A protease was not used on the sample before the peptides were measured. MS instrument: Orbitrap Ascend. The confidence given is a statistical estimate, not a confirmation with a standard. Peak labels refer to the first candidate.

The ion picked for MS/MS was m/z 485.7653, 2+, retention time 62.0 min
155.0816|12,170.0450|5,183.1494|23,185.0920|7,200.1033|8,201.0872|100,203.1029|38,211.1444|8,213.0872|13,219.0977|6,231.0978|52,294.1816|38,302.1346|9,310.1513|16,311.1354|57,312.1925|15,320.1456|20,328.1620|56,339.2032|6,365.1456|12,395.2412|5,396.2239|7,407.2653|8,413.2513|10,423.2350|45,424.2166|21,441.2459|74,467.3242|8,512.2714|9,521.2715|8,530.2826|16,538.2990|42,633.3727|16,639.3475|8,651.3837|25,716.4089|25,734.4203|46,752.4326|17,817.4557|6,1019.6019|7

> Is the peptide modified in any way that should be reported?
No, none to report.

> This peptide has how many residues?
It has 9 residues.

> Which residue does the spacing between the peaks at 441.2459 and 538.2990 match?
The observed gap, 97.0531, agrees with the residue mass of proline (P), 97.0528.

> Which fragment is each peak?
183.1494 → int. LP-CO
200.1033 → b2+
201.0872 → y2-H2O+
203.1029 → int. TE-CO
211.1444 → int. LP
213.0872 → int. TE-H2O
219.0977 → y2+
231.0978 → int. TE
294.1816 → int. PIT-H2O
302.1346 → y3-H2O+
310.1513 → b3-H2O+
311.1354 → b3-NH3+
312.1925 → int. PIT
320.1456 → y3+
328.1620 → b3+
339.2032 → int. QLP
413.2513 → a4+
423.2350 → b4-H2O+
424.2166 → b4-NH3+
441.2459 → b4+
512.2714 → y5-H2O+
521.2715 → b5-NH3+
530.2826 → y5+
538.2990 → b5+
633.3727 → b6-H2O+
651.3837 → b6+
734.4203 → b7-H2O+
752.4326 → b7+

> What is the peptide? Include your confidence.
1) QAQLPITEA - near certain

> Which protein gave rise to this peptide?
T-cell surface glycoprotein CD3 zeta chain (CD247, P20963), residues 13 to 21.

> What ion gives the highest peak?
Assignment for m/z 201.0872: y2-H2O+, i.e. the last 2 residues (EA), charge 1+ after loss of water.

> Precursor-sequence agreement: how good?
We calculate m/z 485.7638, so the error is +3.0 ppm.